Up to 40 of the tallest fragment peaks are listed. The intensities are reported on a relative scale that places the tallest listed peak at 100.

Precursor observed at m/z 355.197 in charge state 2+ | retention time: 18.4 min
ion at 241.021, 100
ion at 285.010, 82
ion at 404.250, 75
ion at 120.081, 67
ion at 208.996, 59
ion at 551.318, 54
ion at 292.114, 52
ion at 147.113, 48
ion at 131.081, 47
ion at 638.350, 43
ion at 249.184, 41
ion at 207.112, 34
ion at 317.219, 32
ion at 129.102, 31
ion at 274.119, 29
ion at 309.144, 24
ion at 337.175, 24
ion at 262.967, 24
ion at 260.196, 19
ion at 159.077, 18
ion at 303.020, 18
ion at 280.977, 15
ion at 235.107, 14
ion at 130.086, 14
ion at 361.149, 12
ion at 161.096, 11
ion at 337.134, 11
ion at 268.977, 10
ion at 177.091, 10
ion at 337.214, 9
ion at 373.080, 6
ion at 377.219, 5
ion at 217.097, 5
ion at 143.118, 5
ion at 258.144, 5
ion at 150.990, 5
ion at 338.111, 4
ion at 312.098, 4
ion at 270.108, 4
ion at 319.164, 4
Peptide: ASFSGLK
Posterior probability: 99%
Lower-ranked matches: none in contention
Elemental formula: C32H52N8O10; Matched intensity: 42%; Bonds covered: 6 of 6; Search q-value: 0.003; Cleavage: one end was not made by the enzyme; Order not fixed by the main ion series: none
Assigned peaks: 147.113 -> y1 +K, 260.196 -> y2 +L, 317.219 -> y3 +G, 404.250 -> y4 +S, 551.318 -> y5 +F, 638.350 -> y6 +S, 159.077 -> b2 +AS, 129.102 -> y1-H2O, 130.086 -> y1-NH3, 131.081 -> a2, 258.144 -> SGL internal, 120.081 -> F immonium

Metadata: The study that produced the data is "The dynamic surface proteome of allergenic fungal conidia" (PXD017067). Sample conditions: material: resting conidia. For digestion, trypsin was used. The instrument was Q Exactive.